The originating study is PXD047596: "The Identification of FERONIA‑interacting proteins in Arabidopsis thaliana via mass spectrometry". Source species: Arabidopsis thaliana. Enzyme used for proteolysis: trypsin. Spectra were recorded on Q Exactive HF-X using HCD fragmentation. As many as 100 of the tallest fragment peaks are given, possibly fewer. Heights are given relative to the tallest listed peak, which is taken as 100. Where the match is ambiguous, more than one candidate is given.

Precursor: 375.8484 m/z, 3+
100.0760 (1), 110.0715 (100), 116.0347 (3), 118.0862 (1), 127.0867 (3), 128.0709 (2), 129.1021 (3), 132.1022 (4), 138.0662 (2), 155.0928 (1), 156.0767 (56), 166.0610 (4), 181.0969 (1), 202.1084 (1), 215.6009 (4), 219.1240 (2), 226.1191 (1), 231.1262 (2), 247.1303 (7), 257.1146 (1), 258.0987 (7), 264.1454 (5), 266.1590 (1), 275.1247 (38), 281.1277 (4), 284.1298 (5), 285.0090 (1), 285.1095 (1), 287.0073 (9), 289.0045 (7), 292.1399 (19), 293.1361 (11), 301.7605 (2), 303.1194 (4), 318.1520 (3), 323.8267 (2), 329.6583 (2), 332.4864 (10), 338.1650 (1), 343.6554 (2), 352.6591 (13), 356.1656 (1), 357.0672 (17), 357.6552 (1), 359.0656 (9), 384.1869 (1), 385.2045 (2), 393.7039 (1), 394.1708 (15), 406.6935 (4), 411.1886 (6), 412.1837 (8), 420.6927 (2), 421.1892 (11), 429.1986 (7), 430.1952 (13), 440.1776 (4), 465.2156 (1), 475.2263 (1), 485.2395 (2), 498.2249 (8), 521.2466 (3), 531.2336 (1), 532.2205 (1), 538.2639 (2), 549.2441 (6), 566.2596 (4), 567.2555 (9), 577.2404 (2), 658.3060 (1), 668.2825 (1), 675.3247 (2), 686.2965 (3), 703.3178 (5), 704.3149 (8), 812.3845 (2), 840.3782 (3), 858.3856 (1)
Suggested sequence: HHHHHHQR
Conf.: more likely than not, 65%
Measured neutral mass: 1124.523 Da
Matched peaks: 110.0715 immonium H | 138.0662 b2^2 | 247.1303 a2 | 257.1146 b2-18 | 275.1247 b2 | 343.6554 b5^2 | 384.1869 a3 | 394.1708 b3-18 | 412.1837 b3 | 521.2466 a4 | 531.2336 b4-18 | 549.2441 b4 | 658.3060 a5 | 668.2825 b5-18 | 686.2965 b5